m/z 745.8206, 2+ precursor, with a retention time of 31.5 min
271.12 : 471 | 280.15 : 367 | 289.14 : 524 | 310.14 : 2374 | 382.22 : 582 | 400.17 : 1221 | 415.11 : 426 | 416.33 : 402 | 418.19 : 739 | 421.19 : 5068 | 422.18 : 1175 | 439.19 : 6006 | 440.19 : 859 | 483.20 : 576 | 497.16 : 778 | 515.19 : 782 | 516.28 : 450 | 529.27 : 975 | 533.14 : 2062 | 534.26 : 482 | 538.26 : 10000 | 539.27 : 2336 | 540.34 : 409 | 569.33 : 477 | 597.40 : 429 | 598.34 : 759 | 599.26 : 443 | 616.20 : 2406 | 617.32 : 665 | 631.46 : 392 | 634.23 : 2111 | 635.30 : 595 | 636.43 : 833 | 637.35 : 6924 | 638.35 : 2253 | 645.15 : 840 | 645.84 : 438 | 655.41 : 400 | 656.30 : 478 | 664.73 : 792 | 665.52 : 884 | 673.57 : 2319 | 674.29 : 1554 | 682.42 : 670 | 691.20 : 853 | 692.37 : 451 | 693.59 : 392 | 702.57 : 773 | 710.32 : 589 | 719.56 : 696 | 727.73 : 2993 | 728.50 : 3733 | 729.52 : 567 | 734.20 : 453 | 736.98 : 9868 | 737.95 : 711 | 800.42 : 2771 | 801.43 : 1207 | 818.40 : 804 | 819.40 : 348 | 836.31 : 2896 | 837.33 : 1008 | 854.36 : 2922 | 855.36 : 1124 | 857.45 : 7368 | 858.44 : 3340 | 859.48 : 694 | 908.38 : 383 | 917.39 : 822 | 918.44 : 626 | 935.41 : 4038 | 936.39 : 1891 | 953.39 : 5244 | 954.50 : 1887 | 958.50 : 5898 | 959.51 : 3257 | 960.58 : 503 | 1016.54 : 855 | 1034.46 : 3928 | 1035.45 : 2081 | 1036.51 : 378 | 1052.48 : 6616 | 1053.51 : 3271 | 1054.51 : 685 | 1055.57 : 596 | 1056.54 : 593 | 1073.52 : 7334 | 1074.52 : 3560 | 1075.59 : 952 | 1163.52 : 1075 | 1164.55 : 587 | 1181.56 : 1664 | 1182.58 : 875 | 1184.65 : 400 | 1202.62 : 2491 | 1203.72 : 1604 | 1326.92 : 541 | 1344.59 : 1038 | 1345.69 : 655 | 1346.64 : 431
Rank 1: SGGSEDTGYVVEM(diox)K
Chance of being right: 0.90
Competing matches: none found
Formula: C60H95N15O27S
Theoretical neutral mass: 1489.6243 Da
Share of listed intensity explained: 80%
Protein's organism: Clostridioides difficile
Order not fixed by the main ion series: S1-S4
Fragment annotation:
ion	m/z
b4-H2O	271.12
b4	289.14
y2	310.14
b5-H2O	400.17
b5	418.19
y3-H2O	421.19
y3	439.19
y3 M+1	440.19
b6-H2O	515.19
b6	533.14
b6 M+1	534.26
y4	538.26
y4 M+1	539.27
b7-H2O	616.20
b7-H2O M+1	617.32
b7	634.23
b7 M+1	635.30
y11-H2O^2+	636.43
y5	637.35
y5 M+1	638.35
y12^2+ or b8-NH3	674.29
b8	691.20
b8 M+1	692.37
precursor-H2O^2+	736.98
y6	800.42
y6 M+1	801.43
b9-H2O	836.31
b9-H2O M+1	837.33
b9	854.36
b9 M+1	855.36
y7	857.45
y7 M+1	858.44
b10-H2O	935.41
b10-H2O M+1	936.39
b10	953.39
b10 M+1	954.50
y8	958.50
y8 M+1	959.51
b11-H2O	1034.46
b11-H2O M+1	1035.45
b11	1052.48
b11 M+1	1053.51
y9	1073.52
y9 M+1	1074.52
b12-H2O	1163.52
b12-H2O M+1	1164.55
b12	1181.56
b12 M+1	1182.58
y10	1202.62
y10 M+1	1203.72
b13	1344.59
b13 M+1	1345.69

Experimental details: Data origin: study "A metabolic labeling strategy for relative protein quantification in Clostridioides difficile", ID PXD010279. The sample derives from Clostridioides difficile 630. Conditions of this sample: strain: 630Δerm; material: cells; extract: cytosolic protein fraction; medium: brain heart infusion (BHI) complex medium; time: late exponential phase; internal standard: 15N-labelled cells grown on 15N-CDCM. The digestion used trypsin. These are CID spectra acquired on LTQ Orbitrap Velos. Fragment masses are of low resolution, good to about 0.5 m/z.